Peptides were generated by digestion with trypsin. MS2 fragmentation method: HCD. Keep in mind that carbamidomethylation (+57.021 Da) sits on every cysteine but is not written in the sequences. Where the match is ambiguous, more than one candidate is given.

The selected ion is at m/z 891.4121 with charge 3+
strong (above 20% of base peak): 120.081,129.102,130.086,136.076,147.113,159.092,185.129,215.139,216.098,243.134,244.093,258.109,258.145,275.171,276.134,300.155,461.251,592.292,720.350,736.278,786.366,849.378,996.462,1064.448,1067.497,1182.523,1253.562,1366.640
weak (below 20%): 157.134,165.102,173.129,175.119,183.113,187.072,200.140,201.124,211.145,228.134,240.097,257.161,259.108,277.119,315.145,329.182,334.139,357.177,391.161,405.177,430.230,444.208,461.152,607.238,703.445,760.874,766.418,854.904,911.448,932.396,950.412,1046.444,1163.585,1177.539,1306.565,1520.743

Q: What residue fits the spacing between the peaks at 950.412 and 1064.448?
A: The difference is 114.036, which corresponds to asparagine (N), residue mass 114.043.

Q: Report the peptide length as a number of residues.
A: 22 residues.

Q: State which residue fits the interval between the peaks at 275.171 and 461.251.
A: That is a gap of 186.080, so it matches tryptophan (W) (residue mass 186.079).

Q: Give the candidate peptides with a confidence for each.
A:
1) FQDSEEITNIELADAFEQMWQK (prob. 0.99)

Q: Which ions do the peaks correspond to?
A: 147.113 (y1+) | 275.171 (y2+) | 461.251 (y3+) | 592.292 (y4+) | 720.350 (y5+) | 996.462 (y7+) | 1067.497 (y8+) | 1182.523 (y9+) | 1253.562 (y10+) | 1366.640 (y11+) | 276.134 (b2+) | 391.161 (b3+) | 607.238 (b5+) | 736.278 (b6+) | 950.412 (b8+) | 1064.448 (b9+) | 1177.539 (b10+) | 129.102 (y1-H2O+) | 130.086 (y1-NH3+) | 257.161 (y2-H2O+) | 258.145 (y2-NH3+) | 259.108 (b2-NH3+) | 932.396 (b8-H2O+) | 1046.444 (b9-H2O+) | 157.134 (internal LA-CO) | 185.129 (internal LA) | 187.072 (internal AD) | 200.140 (internal NI-CO) | 215.139 (internal IT) | 216.098 (internal TN) | 228.134 (internal NI) | 240.097 (internal EQ-H2O) | 243.134 (internal EI) | 244.093 (internal QD) | 258.109 (internal EQ) | 277.119 (internal FE) | 300.155 (internal LAD) | 315.145 (internal WQ) | 329.182 (internal ITN) | 334.139 (internal DAF) | 357.177 (internal NIE) | 405.177 (internal FEQ) | 461.152 (internal DSEE) | 120.081 (imm(F)) | 159.092 (imm(W))